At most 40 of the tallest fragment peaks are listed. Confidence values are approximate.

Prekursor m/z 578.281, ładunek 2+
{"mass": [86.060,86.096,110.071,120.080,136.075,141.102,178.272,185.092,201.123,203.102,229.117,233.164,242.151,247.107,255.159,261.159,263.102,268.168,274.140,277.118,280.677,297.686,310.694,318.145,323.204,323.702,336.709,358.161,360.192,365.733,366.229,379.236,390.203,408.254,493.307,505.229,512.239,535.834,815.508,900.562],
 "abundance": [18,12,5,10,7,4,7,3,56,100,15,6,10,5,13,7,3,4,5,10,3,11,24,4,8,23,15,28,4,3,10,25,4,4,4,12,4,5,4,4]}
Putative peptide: DIEFIYTAPS
Conf.: 99%
Mods: none; Molecular formula: C54H78N10O18; Calculated mass: 1154.5496 Da; Matched intensity: 55%; Cleavages seen: 5 of 9; From protein: Metalloproteinase inhibitor 2 (TIMP2, P16035); Observed mass: 1154.547 Da; Residues the ladder does not order: D1-I2, I5-T7, P9-S10
Fragment annotation: 203.10 y2 +PS, 274.14 y3 +A, 229.12 b2 +DI, 358.16 b3 +E, 505.23 b4 +F, 185.09 y2-H2O, 201.12 a2, 233.16 int. FI-CO, 261.16 int. FI, 277.12 int. EF, 390.20 int. IEF, 86.10 imm L/I, 120.08 imm F, 136.08 imm Y

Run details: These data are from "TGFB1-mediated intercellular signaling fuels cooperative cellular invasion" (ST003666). Source species: Homo sapiens. The sample: material: conditioned medium; strain: follower subpopulation. Proteins were cut into peptides with trypsin. Spectra were acquired by HCD fragmentation; the instrument was Thermo Orbitrap Fusion Lumos Tribrid.